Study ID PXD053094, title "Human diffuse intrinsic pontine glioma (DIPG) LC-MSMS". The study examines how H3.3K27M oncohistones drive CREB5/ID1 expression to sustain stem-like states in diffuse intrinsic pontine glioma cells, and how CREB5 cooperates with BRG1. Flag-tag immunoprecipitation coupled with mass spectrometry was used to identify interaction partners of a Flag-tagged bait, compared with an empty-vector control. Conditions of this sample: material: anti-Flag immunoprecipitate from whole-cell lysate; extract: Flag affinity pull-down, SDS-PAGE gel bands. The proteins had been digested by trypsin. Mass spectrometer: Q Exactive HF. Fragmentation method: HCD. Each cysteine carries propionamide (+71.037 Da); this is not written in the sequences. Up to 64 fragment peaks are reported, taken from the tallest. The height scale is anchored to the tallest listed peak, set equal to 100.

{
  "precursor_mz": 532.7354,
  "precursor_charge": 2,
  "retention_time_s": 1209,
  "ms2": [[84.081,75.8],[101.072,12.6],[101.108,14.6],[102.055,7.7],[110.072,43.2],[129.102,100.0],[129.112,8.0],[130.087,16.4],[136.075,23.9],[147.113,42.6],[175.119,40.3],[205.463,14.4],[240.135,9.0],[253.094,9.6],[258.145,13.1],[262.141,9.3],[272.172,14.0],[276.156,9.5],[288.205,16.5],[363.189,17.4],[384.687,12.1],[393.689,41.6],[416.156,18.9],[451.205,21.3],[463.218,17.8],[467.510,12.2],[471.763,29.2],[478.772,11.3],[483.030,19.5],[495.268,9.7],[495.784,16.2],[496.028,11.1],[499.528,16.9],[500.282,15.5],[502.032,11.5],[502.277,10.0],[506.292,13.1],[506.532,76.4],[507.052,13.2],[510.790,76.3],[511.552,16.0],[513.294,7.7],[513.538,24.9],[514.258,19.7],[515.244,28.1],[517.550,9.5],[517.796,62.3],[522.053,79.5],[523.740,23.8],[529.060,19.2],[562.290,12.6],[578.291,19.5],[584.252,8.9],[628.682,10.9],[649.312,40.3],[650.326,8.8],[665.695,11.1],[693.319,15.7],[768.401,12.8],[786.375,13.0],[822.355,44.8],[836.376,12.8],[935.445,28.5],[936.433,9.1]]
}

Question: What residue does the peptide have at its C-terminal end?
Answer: Lysine (K).

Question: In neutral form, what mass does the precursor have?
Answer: A neutral mass of 1063.456 Da follows from (m/z − 1.00728) × 2.

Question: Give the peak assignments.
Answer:
  129.102 y1-H2O
  84.081 immonium K-NH3
  110.072 immonium H
  147.113 y1
  393.689 y7^2
  649.312 y6
  136.075 immonium Y
  523.740 parent-H2O^2
  451.205 y8^2
  416.156 b3
  463.218 y4
  130.087 y1-NH3
  101.108 immonium K
  786.375 y7
  562.290 y5
  384.687 y7-H2O^2
  262.141 y2
  584.252 b5-H2O

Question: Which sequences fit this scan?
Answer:
#1 YDHSVSNDK [99%]

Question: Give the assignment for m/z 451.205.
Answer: The m/z 451.205 peak is y8^2, meaning the last 8 residues (DHSVSNDK), charge 2+.

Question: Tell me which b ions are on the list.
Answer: b3.

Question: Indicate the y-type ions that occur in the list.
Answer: y1, y2, y4, y5, y6, y7 and y8.